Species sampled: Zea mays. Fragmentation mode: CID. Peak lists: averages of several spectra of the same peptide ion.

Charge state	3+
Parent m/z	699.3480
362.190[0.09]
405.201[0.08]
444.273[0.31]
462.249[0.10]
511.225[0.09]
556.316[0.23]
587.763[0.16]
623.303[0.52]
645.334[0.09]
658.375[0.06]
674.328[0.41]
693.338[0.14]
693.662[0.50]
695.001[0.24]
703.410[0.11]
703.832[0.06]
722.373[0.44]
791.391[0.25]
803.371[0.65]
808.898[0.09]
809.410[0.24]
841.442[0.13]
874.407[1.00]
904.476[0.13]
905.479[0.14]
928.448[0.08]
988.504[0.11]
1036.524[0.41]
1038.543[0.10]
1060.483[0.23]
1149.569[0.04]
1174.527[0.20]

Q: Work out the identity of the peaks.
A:
y4 444.27
y6 674.33
y7 803.37
y8 874.41
y9 1060.48
y10 1174.53
y10^2+ 587.76
b6 623.30
b7 722.37
b8 809.41
b8^2+ 405.20
b10 1036.52
b8-H2O 791.39
b9-H2O 904.48
precursor-H2O^3+ 693.34
precursor-NH3^3+ 693.66
b9-H2O isotope 905.48

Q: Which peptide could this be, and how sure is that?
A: SHDVAIVSLNWAEDDPLSK (99%)